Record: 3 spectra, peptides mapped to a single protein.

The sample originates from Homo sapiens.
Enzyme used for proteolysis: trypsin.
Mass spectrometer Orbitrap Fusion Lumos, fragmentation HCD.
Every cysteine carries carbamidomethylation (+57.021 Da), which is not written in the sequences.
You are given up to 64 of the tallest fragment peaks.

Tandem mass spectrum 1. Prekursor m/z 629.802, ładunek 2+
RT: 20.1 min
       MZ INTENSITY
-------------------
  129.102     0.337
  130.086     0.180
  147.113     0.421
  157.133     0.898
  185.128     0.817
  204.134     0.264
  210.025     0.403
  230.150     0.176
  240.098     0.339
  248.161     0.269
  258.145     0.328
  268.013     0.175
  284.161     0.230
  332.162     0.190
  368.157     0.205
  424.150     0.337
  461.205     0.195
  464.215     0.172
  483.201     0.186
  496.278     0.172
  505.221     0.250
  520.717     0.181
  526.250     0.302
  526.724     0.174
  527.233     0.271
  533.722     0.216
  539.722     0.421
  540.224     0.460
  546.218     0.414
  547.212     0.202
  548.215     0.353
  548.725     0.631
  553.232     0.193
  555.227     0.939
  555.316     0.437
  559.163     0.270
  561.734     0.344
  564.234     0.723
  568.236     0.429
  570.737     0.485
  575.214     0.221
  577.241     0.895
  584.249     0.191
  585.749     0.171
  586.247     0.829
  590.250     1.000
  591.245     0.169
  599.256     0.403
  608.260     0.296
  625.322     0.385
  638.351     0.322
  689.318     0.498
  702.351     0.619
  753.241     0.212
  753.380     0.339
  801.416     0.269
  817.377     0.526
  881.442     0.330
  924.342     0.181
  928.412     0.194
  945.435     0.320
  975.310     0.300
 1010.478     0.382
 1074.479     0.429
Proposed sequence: ALEQQVEEM[+15.9949]R[+10.0083] (confidence 0.99)
Assignments: y4 (590.250), a2 (157.133), b2 (185.128), y6 (817.377), y5 (689.318), b9 (1074.479), y5-64 (625.322), y8-64 (1010.478), y6-64 (753.380), y7-64 (881.442), y7 (945.435), y4-64 (526.250), y3 (461.205), y7-17 (928.412), y2 (332.162), y7-18(2+) (464.215)

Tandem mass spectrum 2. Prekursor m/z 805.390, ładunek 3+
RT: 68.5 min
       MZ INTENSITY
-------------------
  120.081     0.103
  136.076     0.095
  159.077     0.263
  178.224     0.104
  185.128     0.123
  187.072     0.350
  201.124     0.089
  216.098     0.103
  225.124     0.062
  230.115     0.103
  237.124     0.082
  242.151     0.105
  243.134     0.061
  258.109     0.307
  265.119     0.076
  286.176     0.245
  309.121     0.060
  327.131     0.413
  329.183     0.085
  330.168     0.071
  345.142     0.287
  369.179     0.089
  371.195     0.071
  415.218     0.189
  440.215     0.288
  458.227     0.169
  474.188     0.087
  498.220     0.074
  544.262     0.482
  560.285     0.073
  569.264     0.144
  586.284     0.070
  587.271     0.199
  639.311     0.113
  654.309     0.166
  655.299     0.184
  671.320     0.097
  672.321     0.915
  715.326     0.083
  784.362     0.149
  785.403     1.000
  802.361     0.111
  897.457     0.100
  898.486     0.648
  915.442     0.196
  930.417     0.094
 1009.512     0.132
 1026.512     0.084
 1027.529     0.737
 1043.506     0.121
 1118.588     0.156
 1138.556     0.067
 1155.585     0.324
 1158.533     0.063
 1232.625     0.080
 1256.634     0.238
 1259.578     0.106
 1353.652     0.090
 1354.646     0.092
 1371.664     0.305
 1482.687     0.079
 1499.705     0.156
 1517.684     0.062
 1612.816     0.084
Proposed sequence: DAASLESQLQDTQELLQEETR[+10.0083] (confidence 0.99)
Assignments: y6 (785.403), y5 (672.321), y8 (1027.529), y7 (898.486), y4 (544.262), b4-18 (327.131), b2 (187.072), y9 (1155.585), b3 (258.109), y11 (1371.664), b5-18 (440.215), b4 (345.142), a2 (159.077), y2 (286.176), y10 (1256.634), b6 (587.271), b9 (915.442), y3 (415.218), y5-17 (655.299), b5 (458.227), y5-18 (654.309), y12 (1499.705), b6-18 (569.264), y8-18 (1009.512), y1 (185.128), b10 (1043.506), b8 (802.361), b12 (1259.578), int QL (242.151), a3 (230.115), int SQ (216.098), y11-17 (1354.646), y11-18 (1353.652), int SL (201.124), int SQL (329.183), y17-18(2+) (1026.512), y13 (1612.816), y12-17 (1482.687), int QEL (371.195), int SLE (330.168), y9-17 (1138.556), b11 (1158.533), int LE-18 (225.124), int LE (243.134)

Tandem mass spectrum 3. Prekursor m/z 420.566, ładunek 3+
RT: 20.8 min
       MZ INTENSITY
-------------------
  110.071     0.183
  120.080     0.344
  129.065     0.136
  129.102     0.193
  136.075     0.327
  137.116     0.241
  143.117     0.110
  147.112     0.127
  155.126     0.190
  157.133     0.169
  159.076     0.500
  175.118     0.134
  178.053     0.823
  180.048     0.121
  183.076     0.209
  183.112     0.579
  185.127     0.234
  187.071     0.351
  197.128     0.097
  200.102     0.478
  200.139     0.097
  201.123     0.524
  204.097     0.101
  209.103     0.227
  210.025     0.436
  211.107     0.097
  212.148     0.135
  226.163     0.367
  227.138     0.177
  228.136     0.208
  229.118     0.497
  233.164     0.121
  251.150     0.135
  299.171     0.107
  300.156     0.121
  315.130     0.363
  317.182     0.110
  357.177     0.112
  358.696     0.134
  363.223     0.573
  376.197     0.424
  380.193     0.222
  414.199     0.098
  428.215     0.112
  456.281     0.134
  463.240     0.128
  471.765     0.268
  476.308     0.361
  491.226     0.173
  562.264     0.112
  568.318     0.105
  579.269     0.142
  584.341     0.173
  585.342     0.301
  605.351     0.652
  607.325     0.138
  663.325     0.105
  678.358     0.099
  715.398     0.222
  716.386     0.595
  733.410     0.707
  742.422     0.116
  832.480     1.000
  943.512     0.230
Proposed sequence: LDAQVQELHAK[+8.0142] (confidence 0.99)
Assignments: y7 (832.480), y6 (733.410), y5 (605.351), y6-17 (716.386), y3 (363.223), a2 (201.123), int DA-28 (159.076), b2 (229.118), int AQ (200.102), y2 (226.163), int DAQ (315.130), y4 (476.308), int DA (187.071), y8-18(2+) (471.765), y1-18 (137.116), y8-17 (943.512), int HA (209.103), int ELH (380.193), y6-18 (715.398), int QV (228.136), y1 (155.126), imm. H (110.071), int LH (251.150), y6-17(2+) (358.696), b3 (300.156), b4 (428.215), int VQE (357.177), int AQV (299.171), int DAQV (414.199), b2-18 (211.107), int QV-28 (200.139)

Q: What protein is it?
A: Myosin-10 (MYH10, P35580).